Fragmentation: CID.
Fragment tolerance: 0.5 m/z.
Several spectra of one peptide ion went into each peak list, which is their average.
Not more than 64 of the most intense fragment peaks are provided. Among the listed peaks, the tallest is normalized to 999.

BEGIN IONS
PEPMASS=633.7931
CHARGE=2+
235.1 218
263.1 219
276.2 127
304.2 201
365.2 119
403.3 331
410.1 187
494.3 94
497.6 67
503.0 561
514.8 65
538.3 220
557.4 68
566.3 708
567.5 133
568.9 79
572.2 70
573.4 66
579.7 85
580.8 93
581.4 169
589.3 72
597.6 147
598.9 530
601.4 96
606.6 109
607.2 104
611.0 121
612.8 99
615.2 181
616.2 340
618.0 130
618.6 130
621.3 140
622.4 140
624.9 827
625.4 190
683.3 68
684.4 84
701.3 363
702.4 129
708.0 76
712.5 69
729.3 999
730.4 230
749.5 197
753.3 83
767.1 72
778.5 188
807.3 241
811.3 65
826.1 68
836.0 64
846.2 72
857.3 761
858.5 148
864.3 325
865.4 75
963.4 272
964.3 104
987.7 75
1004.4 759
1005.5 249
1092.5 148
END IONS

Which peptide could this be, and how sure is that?
DFFQYYVER, 0.99

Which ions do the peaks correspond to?
235.1 (a2), 263.1 (b2), 304.2 (y2), 365.2 (y5^2+), 403.3 (y3), 410.1 (b3), 503.0 (y7^2+), 538.3 (b4), 566.3 (y4), 624.9 (parent-H2O^2+), 683.3 (b5-H2O), 701.3 (b5), 702.4 (b5 isotope), 729.3 (y5), 730.4 (y5 isotope), 846.2 (b6-H2O), 857.3 (y6), 864.3 (b6), 865.4 (b6 isotope), 963.4 (b7), 964.3 (b7 isotope), 1004.4 (y7), 1005.5 (y7 isotope), 1092.5 (b8)

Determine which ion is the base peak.
The peak at m/z 729.3 is y5: the last 5 residues (YYVER), charge 1+.

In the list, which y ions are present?
y2, y3, y4, y5, y6 and y7.